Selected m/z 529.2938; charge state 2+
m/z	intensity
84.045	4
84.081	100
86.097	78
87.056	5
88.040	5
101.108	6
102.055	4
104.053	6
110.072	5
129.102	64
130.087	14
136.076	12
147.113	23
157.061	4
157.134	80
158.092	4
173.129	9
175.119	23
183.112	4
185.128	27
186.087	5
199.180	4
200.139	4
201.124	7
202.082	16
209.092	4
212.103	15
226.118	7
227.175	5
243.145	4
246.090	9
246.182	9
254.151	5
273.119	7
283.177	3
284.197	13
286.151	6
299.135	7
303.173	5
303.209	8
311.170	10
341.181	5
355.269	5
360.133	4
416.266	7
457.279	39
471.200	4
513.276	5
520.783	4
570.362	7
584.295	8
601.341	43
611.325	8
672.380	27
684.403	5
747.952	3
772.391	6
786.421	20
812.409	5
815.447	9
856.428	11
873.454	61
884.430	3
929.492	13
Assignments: 147.113 (y1), 246.182 (y2), 457.279 (y4), 570.362 (y5), 684.403 (y6), 815.447 (y7), 929.492 (y8), 243.145 (b2), 812.409 (b7), 129.102 (y1-H2O), 130.087 (y1-NH3), 226.118 (b2-NH3), 471.200 (b4-NH3), 101.108 (a1), 520.783 (precursor-NH3++), 311.170 (internal-PNV), 360.133 (internal-NMN), 84.081 (imm K-NH3), 86.097 (imm L/I), 87.056 (imm N), 104.053 (imm M)
Likeliest peptide: KNMNLPNVK
Estimated confidence: almost certain, 99%
Competing matches: nothing close
Elemental formula: C45H80N14O13S | Theoretical neutral mass: 1056.5750 Da | Matched intensity: 45% | Source protein: Pyruvate kinase (PF3D7_0626800, C6KTA4) | Location: 191-199 | Residues whose order the peaks leave open: P6-N7

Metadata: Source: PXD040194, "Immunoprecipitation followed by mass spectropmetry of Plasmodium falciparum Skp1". The origin of the sample is Plasmodium falciparum 3D7. The proteins underwent trypsin digestion. The peptide ions were fragmented by HCD; the mass spectrometer was Q Exactive HF.